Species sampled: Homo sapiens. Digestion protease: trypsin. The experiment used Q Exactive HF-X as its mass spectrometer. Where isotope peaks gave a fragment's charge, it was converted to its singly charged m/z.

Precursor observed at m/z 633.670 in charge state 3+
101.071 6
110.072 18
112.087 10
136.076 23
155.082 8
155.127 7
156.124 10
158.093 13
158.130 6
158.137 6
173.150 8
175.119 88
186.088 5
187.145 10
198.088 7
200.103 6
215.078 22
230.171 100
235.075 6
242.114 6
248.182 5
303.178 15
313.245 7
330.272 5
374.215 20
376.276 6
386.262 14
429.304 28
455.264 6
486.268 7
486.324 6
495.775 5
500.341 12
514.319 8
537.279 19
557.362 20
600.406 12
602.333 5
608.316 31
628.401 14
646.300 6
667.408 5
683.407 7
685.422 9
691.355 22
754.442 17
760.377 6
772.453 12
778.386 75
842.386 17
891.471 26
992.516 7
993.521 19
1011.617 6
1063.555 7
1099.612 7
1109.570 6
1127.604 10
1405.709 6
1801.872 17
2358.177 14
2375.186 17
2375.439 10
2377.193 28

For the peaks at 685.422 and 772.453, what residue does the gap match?
The gap is 87.031, which matches serine (S), residue mass 87.032.

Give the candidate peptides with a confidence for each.
AK(+229.16)AGAGSATLSM(+15.99)AYAGAR (99%)

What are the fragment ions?
175.119 y(1), 303.178 y(3), 374.215 y(4), 537.279 y(5), 608.316 y(6), 842.386 y(8), 429.304 b(2), 500.341 b(3), 557.362 b(4), 628.401 b(5), 685.422 b(6), 772.453 b(7), 158.093 y(1)-NH3, 691.355 y(7)-CH4SO, 778.386 y(8)-CH4SO, 891.471 y(9)-CH4SO, 992.516 y(10)-CH4SO, 1063.555 y(11)-CH4SO, 667.408 b(6)-H2O, 754.442 b(7)-H2O, 600.406 a(5), 186.088 int GAG, 200.103 int AGA, 486.324 int K(+229.16)AG, 112.087 imm R-NH3, 136.076 imm Y, 230.171 intact tag

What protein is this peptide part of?
Malate dehydrogenase, mitochondrial (MDH2, P40926), residues 240 to 257.

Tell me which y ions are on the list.
y1, y3, y4, y5, y6 and y8.

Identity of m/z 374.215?
Peak m/z 374.215 -> y(4): the last 4 residues (AGAR), charge 1+.